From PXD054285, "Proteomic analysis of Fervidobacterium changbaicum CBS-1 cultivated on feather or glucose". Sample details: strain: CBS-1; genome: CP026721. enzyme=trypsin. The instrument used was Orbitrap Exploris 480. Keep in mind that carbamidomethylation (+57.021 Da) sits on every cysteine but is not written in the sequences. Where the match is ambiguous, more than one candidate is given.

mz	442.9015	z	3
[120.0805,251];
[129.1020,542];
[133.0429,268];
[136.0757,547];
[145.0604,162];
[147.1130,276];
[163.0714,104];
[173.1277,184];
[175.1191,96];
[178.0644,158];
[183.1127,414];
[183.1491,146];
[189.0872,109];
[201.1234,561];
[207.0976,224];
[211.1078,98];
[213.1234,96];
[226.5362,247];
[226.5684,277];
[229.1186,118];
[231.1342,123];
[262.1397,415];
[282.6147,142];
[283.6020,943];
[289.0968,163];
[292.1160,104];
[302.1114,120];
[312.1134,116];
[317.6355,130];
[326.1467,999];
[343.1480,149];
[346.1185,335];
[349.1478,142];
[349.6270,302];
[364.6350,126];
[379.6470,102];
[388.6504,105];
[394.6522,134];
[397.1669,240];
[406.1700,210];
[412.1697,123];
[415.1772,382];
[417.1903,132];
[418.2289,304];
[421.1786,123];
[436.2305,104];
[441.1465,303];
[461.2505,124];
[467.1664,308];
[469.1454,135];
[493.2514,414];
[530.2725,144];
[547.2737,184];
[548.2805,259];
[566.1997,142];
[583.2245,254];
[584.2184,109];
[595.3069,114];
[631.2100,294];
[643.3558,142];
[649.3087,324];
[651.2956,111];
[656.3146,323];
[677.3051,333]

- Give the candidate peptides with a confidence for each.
  EVIHSLTEGVDK - very high, 99%

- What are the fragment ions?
  y1-H2O (129.1020); y1 (147.1130); a2 (201.1234); b2-H2O (211.1078); b2 (229.1186); y2 (262.1397); y4 (418.2289); b4-H2O (461.2505); y9(2+) (493.2514); y5 (547.2737); b5-H2O (548.2805)

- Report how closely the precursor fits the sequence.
  The deviation from the calculated m/z of 442.9015 is 0.0 ppm.

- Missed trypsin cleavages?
  Count: 0.